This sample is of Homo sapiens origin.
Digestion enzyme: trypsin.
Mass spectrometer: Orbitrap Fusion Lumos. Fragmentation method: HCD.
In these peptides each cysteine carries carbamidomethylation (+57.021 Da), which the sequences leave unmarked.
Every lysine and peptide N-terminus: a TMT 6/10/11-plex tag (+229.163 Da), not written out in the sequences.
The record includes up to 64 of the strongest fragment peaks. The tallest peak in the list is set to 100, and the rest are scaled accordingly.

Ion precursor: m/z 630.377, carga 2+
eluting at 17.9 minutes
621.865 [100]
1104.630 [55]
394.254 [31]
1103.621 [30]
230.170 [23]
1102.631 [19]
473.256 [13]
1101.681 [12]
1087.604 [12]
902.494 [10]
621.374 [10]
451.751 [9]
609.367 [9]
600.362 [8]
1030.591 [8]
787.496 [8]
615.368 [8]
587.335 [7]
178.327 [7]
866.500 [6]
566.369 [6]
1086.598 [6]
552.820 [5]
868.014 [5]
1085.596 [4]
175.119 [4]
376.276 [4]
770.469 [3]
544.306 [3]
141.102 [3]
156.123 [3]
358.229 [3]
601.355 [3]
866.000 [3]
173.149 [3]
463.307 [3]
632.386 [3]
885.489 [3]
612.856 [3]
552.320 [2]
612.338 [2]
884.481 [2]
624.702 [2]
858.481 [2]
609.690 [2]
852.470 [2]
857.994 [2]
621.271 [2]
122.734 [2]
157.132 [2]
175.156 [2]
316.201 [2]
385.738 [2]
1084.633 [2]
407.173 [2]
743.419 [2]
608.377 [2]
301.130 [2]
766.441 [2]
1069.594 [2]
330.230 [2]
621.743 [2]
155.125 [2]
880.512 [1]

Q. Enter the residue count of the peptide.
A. It contains 7 residues.

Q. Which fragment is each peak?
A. 230.170 (cleaved tag), 316.201 (y4(2+)), 330.230 (a1), 358.229 (b1), 376.276 (y1), 385.738 (y5-17(2+)), 394.254 (y5(2+)), 463.307 (y2), 473.256 (b2), 621.374 (p-18(2+)), 621.865 (p-17(2+)), 770.469 (y5-17), 787.496 (y5), 884.481 (b6)

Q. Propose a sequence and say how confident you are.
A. QDRPASK (prob. 90%)

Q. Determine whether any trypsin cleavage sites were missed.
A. None present.

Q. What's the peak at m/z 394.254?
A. m/z 394.254 is identified as y5(2+), representing the last 5 residues (RPASK), charge 2+.

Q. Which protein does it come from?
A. DDB1- and CUL4-associated factor 8 (DCAF8, Q5TAQ9), residues 315 to 321 (shared; other genes: 2).